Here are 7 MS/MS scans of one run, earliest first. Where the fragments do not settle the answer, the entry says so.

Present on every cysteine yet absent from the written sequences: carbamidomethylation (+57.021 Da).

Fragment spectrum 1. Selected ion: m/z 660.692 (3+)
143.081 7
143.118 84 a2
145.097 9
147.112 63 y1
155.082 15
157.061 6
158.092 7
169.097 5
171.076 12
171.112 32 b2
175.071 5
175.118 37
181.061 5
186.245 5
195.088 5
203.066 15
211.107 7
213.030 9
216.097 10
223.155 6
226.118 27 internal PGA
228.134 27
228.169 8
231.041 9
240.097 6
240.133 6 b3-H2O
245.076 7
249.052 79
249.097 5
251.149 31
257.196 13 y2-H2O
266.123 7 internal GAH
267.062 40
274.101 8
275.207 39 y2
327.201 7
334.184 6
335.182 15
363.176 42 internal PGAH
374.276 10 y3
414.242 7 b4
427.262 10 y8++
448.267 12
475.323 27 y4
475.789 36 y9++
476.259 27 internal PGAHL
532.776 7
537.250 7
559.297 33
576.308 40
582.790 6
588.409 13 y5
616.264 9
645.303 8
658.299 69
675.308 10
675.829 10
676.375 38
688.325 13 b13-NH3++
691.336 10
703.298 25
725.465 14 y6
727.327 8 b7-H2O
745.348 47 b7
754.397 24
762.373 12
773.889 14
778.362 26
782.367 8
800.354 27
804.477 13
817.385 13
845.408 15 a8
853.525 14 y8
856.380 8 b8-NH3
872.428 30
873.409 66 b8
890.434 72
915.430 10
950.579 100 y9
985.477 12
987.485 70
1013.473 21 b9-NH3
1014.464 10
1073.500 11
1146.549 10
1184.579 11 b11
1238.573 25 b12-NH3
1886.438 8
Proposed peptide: AVSREDSQR(+0.98)PGAHLTVKK
Estimated probability: 95%
Next best: -
Neutral mass: 1979.054 Da | Order taken from the database: A1-V2, S3-R4, E5-S7

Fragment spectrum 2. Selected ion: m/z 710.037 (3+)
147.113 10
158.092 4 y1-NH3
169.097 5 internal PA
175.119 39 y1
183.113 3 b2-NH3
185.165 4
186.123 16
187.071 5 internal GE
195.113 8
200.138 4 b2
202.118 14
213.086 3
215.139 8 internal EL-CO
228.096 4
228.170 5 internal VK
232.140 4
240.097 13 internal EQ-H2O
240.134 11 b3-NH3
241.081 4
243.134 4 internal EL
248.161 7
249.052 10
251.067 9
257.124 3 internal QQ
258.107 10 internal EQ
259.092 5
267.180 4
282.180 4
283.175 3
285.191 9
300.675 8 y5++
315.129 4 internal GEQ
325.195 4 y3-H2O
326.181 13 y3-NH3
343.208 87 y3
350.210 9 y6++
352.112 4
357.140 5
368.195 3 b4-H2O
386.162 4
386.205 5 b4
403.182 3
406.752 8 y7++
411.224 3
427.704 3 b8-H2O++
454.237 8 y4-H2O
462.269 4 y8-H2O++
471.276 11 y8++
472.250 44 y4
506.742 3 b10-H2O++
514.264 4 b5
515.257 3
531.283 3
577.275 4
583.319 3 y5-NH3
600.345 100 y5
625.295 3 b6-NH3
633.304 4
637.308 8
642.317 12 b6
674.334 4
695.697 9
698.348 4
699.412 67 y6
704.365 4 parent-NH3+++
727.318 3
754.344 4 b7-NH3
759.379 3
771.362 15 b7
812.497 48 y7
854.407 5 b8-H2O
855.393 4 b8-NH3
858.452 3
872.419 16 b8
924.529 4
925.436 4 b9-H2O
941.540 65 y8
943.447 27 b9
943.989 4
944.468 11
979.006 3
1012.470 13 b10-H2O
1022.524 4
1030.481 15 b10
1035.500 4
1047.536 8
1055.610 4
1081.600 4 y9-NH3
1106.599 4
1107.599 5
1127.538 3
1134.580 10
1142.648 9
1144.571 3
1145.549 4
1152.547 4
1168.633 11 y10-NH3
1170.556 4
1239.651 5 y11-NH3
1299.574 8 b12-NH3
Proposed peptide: KAGEQQETASR(+0.98)ELVKEPAR
Estimated probability: 99%
Next best: -
From protein: Nuclear mitotic apparatus protein 1 (NUMA1, Q14980) | Location: 925-943 | Species: Homo sapiens | Neutral mass: 2127.089 Da | Order taken from the database: K1-A2, G3-E4, P17-A18

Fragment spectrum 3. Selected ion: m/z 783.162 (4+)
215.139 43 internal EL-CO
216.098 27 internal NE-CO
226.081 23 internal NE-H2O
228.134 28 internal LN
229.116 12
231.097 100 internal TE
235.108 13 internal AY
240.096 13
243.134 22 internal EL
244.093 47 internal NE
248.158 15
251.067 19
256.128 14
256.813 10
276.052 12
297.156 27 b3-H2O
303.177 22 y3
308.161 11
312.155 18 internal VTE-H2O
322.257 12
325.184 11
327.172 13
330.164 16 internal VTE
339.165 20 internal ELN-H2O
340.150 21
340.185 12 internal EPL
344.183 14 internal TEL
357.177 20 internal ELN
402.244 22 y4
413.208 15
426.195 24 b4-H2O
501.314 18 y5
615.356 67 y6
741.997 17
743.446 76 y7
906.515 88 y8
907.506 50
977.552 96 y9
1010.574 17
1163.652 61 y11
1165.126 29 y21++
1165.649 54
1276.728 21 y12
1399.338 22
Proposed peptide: NVTELNEPLSNEERNLLSVAYKNVVGAR with an M+1 precursor
Estimated probability: 75%
Next best: NVTELN(+0.98)EPLSNEERNLLSVAYKNVVGAR [10%]
From protein: 14-3-3 protein gamma (YWHAG, P61981) | Location: 29-56 | Species: Homo sapiens | Neutral mass: 3128.619 Da (M+1 peak)

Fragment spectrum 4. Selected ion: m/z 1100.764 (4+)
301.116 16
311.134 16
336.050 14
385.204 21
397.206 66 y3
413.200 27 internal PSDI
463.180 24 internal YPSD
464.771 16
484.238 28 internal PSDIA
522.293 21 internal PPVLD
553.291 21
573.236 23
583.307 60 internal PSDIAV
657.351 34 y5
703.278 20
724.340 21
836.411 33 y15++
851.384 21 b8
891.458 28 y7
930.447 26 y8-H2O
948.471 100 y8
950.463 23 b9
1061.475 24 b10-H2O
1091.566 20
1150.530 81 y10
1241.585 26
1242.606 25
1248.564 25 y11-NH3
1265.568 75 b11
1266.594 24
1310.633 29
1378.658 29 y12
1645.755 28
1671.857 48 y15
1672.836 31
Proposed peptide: GFYPSDIAVEWESNGQPENNYKTTPPVLDSDGSFFLYSK with an M+1 precursor
Estimated probability: 60%
Next best: GFYPSDIAVEWESN(+0.98)GQPENNYKTTPPVLDSDGSFFLYSK [15%]; GFYPSDIAVEWESNGQPEN(+0.98)NYKTTPPVLDSDGSFFLYSK [5%]; GFYPSDIAVEWESNGQPENN(+0.98)YKTTPPVLDSDGSFFLYSK [5%]
Neutral mass: 4399.027 Da (M+1 peak)

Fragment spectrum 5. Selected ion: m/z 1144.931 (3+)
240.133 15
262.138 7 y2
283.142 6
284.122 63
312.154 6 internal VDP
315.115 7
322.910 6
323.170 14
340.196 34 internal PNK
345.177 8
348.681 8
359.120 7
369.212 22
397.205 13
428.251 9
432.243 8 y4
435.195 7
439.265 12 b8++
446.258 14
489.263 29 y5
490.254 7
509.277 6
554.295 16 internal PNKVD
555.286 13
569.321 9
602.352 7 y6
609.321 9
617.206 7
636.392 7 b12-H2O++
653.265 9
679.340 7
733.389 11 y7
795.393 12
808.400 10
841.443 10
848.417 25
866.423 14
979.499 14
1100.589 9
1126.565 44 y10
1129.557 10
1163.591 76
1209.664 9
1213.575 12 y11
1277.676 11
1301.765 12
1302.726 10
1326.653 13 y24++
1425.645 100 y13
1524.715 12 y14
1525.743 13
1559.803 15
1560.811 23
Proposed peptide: ILPNKVDPLVSLMMVEKVPDSTYEMIGGLDK with an M+1 precursor
Estimated probability: 70%
Next best: ILPN(+0.98)KVDPLVSLMMVEKVPDSTYEMIGGLDK [20%]
Either deamidation, or the instrument picked a heavier isotope.
From protein: 26S proteasome regulatory subunit 8 (PSMC5, P62195) | Location: 126-156 | Species: Homo sapiens | Neutral mass: 3431.771 Da (M+1 peak)

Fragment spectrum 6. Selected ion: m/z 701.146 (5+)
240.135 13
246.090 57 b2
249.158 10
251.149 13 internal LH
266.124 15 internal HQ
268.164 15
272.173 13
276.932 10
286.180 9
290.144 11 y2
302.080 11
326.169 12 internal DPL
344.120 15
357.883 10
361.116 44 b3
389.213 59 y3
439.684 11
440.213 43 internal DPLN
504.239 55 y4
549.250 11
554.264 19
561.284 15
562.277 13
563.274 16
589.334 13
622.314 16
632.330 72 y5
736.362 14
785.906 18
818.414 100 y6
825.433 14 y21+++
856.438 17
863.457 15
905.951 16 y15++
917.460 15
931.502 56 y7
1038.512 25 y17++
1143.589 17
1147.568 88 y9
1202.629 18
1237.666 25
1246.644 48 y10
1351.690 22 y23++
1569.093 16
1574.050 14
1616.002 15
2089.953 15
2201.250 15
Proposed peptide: NMDPLNDN(+0.98)IATLLHQSSDKFVSELWKDVDR
Estimated probability: 60%
Next best: NMDPLNDNIATLLHQSSDKFVSELWKDVDR with an M+1 precursor [15%]; NMDPLN(+0.98)DNIATLLHQSSDKFVSELWKDVDR [10%]
From protein: Myosin-9 (MYH9, P35579) | Location: 588-617 | Species: Homo sapiens | Neutral mass: 3500.694 Da

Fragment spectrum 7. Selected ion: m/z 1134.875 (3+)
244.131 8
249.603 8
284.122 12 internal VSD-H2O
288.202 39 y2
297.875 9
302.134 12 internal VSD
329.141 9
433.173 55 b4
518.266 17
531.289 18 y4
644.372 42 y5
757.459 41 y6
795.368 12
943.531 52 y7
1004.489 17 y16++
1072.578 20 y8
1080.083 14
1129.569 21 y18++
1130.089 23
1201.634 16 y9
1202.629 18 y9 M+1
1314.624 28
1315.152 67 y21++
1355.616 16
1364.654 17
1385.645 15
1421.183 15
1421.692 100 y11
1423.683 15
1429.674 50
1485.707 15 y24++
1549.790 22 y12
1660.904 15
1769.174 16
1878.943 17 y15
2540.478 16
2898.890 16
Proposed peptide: MVSDINNGWQHLEQ(+0.98)AEKGYEEWLLNEIR
Estimated probability: 95%
Next best: -
From protein: Alpha-actinin-4 (ACTN4, O43707) | Location: 379-406 | Species: Homo sapiens | Neutral mass: 3401.603 Da | Order taken from the database: M1-D4, I5-N7, G8-Q10, H11-L12, Q14-E16, G18-Y19, N25-E26, I27-R28

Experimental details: Origin (species): Homo sapiens. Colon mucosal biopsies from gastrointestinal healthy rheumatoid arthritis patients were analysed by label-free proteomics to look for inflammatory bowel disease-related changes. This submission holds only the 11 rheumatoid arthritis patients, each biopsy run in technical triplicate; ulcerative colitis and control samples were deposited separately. Sample conditions: material: colon mucosa biopsy; clinical group: rheumatoid arthritis, gastrointestinal healthy; method: label-free LC-MS/MS, Q Exactive Plus, positive DDA. The digestion used trypsin. These are HCD spectra.